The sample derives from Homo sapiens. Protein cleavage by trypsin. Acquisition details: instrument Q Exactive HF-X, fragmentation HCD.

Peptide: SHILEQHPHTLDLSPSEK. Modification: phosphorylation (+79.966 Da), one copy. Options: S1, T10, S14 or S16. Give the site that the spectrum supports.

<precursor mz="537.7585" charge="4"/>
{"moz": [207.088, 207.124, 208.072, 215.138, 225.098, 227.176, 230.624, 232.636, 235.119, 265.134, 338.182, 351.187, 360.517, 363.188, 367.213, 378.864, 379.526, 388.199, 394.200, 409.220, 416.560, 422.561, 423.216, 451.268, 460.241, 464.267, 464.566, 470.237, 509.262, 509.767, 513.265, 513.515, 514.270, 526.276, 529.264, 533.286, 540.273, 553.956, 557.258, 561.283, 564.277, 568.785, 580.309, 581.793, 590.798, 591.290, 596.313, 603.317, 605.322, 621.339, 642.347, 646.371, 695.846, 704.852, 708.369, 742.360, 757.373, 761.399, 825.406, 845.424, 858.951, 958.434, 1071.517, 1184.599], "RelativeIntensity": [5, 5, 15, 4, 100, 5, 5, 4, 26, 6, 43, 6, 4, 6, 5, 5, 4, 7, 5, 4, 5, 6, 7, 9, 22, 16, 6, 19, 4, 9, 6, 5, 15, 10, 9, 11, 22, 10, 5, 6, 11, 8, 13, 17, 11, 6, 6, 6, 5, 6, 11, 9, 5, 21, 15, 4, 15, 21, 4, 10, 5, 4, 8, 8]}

The modification is located at S14, i.e. SHILEQHPHTLDLS(+79.97)PSEK. Putting the modification on S14 matches y4^2+ at 230.624, y3 at 363.188 and y4 at 460.241; putting it on S16 does not. Take b12^3+ at 470.237, b12^2+ at 704.852 and b13^2+ at 761.399: this evidence fits S14 and not T10. Placement on S14 fits b2 at 225.098, b3 at 338.182 and b9^2+ at 540.273; placement on S1 does not.

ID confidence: 0.99
Peaks accounted for: 363.19 y3 +SEK, 460.24 y4 +P, 230.62 y4^2+, 225.10 b2 +SH, 338.18 b3 +I, 451.27 b4 +L, 580.31 b5 +E, 708.37 b6 +Q, 845.42 b7 +H, 423.22 b7^2+, 540.27 b9^2+ +PH, 360.52 b9^3+, 590.80 b10^2+ +T, 394.20 b10^3+, 704.85 b12^2+ +LD, 470.24 b12^3+, 761.40 b13^2+ +L, 529.26 y5-H3PO4, 265.13 y5-H3PO4^2+, 642.35 y6-H3PO4, 757.37 y7-H3PO4, 603.32 y11-H3PO4^2+, 207.09 b2-H2O, 581.79 b10-H2O^2+, 695.85 b12-H2O^2+, 513.27 p-H3PO4^4+, 207.12 HP-CO internal, 215.14 TL internal, 227.18 IL internal, 235.12 HP internal, 564.28 PHTLD internal, 513.52 p-H3PO4^4+ isotope